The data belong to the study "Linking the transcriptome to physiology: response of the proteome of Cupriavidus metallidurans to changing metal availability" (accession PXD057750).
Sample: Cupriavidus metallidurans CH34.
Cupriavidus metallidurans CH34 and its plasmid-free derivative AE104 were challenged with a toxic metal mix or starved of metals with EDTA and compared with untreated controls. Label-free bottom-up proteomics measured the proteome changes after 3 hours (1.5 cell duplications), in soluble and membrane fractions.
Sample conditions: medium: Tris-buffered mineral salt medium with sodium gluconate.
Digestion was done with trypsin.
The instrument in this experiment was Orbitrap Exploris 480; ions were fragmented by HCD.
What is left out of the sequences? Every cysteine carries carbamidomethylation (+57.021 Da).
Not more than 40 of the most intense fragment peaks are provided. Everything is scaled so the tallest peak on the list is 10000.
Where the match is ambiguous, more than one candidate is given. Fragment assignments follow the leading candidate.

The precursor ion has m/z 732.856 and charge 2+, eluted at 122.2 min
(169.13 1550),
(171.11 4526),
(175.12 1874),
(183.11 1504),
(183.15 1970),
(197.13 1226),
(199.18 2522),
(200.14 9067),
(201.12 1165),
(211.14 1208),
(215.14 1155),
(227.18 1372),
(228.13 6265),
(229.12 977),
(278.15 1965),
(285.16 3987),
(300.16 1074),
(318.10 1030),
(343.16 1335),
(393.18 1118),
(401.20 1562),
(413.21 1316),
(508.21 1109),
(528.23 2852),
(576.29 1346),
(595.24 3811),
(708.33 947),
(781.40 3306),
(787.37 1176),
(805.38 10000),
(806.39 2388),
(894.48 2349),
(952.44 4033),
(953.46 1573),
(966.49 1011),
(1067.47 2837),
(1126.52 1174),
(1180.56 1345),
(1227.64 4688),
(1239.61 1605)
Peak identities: 805.38: y7+; 171.11: b2+; 952.44: y8+; 285.16: b3+; 595.24: y5+; 528.23: int. PLSDD; 1067.47: y9+; 278.15: y2+; 1180.56: y10+; 343.16: int. NLD; 787.37: y7-H2O+; 393.18: y3+; 508.21: y4+; 318.10: int. SDD
Best hit: GLNLDFPLSDDMK, probability 0.99
Chemical formula: C64H101N15O22S; Backbone bonds with an ion: 9 of 12; Organism: Cupriavidus metallidurans